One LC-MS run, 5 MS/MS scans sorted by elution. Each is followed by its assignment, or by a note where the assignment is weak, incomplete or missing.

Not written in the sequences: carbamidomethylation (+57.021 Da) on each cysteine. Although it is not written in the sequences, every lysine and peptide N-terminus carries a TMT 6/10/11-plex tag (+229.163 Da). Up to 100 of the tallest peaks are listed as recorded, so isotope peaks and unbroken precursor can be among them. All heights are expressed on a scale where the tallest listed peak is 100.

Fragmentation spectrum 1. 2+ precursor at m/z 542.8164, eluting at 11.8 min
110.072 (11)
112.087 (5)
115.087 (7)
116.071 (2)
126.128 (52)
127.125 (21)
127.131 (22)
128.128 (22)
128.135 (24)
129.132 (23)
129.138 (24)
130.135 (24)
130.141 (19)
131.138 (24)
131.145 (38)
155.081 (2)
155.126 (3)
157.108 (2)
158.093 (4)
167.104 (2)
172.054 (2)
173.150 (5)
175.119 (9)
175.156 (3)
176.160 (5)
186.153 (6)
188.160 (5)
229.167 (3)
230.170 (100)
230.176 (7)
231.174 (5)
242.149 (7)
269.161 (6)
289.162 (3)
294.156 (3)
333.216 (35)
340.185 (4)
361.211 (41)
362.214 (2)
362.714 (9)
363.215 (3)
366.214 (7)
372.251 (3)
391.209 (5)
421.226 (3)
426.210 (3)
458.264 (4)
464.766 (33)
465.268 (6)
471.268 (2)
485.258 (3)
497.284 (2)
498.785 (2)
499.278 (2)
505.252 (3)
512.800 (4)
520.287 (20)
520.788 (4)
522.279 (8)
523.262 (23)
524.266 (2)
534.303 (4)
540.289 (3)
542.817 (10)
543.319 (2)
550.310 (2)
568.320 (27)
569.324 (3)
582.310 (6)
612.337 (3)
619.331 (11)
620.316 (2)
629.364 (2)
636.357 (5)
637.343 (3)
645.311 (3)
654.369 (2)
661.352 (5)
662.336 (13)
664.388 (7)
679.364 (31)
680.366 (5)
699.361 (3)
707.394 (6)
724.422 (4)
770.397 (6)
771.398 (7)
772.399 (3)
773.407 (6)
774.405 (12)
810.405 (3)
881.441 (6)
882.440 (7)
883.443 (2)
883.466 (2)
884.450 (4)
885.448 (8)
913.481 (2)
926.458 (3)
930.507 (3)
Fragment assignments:
mz,ion
175.119,y1
497.284,y5
568.320,y6
724.422,y7
362.714,y7(2+)
361.211,b1
157.108,y1-18
158.093,y1-17
707.394,y7-17
333.216,a1
534.303,p-17(2+)
542.817,p(2+)
112.087,immonium R-17
230.170,whole tag
126.128,reporter
127.125,reporter
127.131,reporter
128.128,reporter
128.135,reporter
129.132,reporter
129.138,reporter
130.135,reporter
130.141,reporter
131.138,reporter
131.145,reporter
231.174,whole tag+i
362.214,b1+i
363.215,y7(2+)+i
543.319,p(2+)+i
569.324,y6+i
Proposed peptide: MRAPPAGR (40%)

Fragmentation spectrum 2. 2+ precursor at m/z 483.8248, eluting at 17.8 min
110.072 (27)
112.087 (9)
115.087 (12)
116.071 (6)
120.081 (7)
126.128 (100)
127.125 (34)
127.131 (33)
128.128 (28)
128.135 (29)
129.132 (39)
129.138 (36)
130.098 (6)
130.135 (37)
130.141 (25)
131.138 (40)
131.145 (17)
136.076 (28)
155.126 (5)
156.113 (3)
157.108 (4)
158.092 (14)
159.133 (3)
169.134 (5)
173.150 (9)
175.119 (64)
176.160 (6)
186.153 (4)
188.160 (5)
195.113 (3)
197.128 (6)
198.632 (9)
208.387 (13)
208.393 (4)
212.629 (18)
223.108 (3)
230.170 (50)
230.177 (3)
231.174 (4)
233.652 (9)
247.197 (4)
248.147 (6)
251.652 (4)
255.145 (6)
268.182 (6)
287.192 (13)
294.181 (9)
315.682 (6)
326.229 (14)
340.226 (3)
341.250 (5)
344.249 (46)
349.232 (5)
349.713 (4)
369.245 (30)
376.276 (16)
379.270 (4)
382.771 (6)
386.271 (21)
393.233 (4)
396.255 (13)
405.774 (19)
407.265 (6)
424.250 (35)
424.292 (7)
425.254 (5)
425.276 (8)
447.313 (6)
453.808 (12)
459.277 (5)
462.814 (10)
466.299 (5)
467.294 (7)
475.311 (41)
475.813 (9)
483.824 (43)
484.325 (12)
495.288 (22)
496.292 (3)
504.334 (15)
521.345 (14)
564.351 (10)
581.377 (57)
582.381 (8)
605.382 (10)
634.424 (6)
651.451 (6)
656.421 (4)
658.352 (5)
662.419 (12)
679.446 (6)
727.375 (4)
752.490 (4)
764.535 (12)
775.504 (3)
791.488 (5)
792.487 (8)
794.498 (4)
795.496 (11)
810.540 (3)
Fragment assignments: none made
Proposed peptide: unidentified

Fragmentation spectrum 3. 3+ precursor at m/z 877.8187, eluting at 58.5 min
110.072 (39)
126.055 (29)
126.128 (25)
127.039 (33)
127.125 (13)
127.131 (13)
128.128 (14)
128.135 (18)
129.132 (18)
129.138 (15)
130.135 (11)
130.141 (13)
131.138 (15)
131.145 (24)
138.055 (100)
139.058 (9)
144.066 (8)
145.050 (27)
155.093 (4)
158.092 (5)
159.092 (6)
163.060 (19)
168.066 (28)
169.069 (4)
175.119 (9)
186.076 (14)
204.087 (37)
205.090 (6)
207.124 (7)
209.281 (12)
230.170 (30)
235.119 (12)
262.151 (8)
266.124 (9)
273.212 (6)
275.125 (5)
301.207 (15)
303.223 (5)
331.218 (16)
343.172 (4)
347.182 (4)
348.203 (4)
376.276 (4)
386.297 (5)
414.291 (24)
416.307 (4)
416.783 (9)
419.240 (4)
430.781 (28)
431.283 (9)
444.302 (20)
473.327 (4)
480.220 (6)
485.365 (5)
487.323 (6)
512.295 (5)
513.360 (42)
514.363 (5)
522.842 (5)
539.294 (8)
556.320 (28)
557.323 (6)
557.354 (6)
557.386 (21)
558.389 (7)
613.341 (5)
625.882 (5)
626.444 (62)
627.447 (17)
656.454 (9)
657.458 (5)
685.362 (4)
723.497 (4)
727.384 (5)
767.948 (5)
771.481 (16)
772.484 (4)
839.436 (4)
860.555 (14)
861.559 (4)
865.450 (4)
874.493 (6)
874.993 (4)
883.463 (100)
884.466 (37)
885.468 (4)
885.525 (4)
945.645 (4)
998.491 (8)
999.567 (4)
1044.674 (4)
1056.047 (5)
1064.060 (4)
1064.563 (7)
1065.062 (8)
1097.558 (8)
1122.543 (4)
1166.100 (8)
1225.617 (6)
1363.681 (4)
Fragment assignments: none made
Proposed peptide: no peptide assigned

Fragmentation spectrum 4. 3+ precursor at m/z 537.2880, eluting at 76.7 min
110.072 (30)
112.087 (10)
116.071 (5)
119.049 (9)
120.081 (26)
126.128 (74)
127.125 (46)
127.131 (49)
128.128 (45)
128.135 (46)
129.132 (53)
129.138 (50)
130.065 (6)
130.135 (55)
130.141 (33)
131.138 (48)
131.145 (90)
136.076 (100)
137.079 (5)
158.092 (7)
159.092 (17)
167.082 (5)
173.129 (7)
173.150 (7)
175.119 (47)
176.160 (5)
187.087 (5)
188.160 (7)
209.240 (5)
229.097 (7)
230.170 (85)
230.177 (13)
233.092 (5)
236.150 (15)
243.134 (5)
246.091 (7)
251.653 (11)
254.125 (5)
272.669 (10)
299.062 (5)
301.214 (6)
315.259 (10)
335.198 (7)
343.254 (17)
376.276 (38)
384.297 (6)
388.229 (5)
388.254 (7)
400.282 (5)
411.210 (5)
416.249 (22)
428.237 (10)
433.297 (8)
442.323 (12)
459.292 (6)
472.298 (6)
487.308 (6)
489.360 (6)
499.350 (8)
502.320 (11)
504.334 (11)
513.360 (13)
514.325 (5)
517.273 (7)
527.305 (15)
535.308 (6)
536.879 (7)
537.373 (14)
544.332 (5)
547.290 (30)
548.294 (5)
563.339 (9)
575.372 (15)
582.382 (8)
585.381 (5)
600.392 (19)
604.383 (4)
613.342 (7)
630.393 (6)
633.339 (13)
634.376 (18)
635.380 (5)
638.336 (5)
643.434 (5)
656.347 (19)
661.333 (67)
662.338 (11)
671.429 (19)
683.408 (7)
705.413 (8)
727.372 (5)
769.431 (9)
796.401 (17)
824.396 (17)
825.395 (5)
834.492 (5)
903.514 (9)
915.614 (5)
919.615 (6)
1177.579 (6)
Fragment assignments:
mz,ion
175.119,y1
544.332,y4
272.669,y4(2+)
416.249,b1
547.290,b2
661.333,b3
824.396,b4
158.092,y1-17
428.237,y3-17
527.305,y4-17
656.347,y5-17
769.431,y6-17
1177.579,y9-17
388.254,a1
633.339,a3
796.401,a4
112.087,immonium R-17
136.076,immonium Y
159.092,immonium W
230.170,whole tag
126.128,reporter
127.125,reporter
127.131,reporter
128.128,reporter
128.135,reporter
129.132,reporter
129.138,reporter
130.135,reporter
130.141,reporter
131.138,reporter
131.145,reporter
137.079,immonium Y+i
548.294,b2+i
662.338,b3+i
825.395,b4+i
Proposed peptide: WMNYLEVNRR (98%)
Theoretical neutral mass: 1608.8398 Da
Error: +1.5 ppm
Backbone bonds with an ion: 6 of 9
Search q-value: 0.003

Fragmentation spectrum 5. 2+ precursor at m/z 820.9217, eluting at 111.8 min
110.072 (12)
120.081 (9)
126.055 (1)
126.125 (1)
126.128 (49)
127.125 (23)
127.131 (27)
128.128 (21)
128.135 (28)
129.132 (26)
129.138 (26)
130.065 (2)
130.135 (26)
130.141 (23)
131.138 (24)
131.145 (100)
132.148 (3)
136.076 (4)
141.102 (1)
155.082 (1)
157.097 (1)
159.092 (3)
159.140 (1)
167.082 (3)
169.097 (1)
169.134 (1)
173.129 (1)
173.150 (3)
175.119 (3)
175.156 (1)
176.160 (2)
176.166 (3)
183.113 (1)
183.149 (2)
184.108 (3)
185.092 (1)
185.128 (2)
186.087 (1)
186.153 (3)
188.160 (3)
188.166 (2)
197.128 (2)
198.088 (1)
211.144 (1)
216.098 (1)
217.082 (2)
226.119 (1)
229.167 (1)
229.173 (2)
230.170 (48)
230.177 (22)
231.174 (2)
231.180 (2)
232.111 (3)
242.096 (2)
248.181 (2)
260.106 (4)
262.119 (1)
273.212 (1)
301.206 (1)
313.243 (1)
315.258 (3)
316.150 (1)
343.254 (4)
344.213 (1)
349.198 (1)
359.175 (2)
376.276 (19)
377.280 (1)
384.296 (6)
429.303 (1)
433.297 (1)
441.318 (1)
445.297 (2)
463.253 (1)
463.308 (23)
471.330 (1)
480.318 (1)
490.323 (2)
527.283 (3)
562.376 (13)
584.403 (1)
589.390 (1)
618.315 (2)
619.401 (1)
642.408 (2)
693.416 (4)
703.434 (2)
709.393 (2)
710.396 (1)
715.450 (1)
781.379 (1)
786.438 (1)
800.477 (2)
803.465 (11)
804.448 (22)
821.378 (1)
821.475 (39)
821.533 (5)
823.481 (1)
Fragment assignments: none made
Proposed peptide: no reliable match

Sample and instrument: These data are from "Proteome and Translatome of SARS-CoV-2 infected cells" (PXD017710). organism=Homo sapiens. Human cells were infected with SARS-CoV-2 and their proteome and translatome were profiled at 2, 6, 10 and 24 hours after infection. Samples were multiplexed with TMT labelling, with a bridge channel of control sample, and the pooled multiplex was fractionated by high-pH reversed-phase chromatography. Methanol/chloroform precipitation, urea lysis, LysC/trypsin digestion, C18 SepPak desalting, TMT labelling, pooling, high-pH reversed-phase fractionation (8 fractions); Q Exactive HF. Sample details: run type: fraction series; material: cells; fraction: 7. Protease for the digest: trypsin. Measured on Q Exactive HF (HCD).